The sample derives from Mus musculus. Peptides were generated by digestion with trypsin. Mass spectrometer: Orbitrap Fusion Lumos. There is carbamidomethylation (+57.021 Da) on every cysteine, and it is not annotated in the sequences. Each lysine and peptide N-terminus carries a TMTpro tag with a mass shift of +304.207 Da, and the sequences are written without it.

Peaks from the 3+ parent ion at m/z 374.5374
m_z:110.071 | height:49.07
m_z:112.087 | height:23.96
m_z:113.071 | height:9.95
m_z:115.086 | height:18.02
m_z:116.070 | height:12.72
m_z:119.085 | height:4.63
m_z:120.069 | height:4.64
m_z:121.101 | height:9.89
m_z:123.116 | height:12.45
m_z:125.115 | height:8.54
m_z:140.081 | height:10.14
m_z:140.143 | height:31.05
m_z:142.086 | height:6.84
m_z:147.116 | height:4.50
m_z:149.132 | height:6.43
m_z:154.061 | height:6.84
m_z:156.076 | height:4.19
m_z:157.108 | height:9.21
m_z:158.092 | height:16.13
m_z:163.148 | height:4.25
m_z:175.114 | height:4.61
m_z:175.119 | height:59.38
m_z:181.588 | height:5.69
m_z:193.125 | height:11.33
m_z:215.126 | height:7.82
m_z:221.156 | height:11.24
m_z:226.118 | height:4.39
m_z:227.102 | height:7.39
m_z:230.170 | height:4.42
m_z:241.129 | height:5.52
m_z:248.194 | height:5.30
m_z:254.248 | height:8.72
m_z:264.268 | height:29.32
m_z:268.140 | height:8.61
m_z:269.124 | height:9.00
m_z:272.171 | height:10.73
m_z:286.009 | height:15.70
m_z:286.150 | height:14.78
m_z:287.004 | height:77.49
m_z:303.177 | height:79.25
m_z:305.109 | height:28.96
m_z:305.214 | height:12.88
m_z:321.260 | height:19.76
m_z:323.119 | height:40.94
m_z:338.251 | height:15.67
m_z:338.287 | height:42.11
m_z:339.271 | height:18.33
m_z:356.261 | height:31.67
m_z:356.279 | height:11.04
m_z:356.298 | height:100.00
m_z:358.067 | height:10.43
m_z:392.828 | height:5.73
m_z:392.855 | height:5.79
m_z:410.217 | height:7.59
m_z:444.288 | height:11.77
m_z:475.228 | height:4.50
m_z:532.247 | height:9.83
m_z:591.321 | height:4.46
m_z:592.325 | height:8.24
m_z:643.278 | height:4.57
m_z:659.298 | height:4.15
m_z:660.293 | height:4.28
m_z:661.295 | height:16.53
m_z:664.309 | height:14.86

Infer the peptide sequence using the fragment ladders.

Precursor record: m/z 374.5374 | charge 3+ | neutral mass 1120.590 Da.

Start at 19.018 (water plus a proton) and follow the y series from the C-terminus:
y1 175.119: +156.101 = R
y2 303.177: +128.058 = Q
y4 475.228: +172.051 = tentatively D + G, order unknown
y5 532.247: +57.019 = G
y6 661.295: +129.048 = E
Gap from the last y ion to MH+: 460.30 = R with the terminal +304.21

So far the sequence reads REG<172.051>QR, with masses in place of the unread parts.

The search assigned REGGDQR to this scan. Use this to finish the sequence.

- GD: calculated 172.048, observed 172.051
Its calculated mass is 1120.591 Da, and the precursor gives 1120.590.

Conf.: 99%
Peak identities:
m/z 112.087: imm(R-NH3)
m/z 157.108: y1-H2O
m/z 158.092: y1-NH3
m/z 175.119: y1
m/z 286.150: y2-NH3
m/z 303.177: y2
m/z 305.214: tag ion
m/z 410.217: b5^2
m/z 475.228: y4
m/z 532.247: y5
m/z 643.278: y6-H2O
m/z 661.295: y6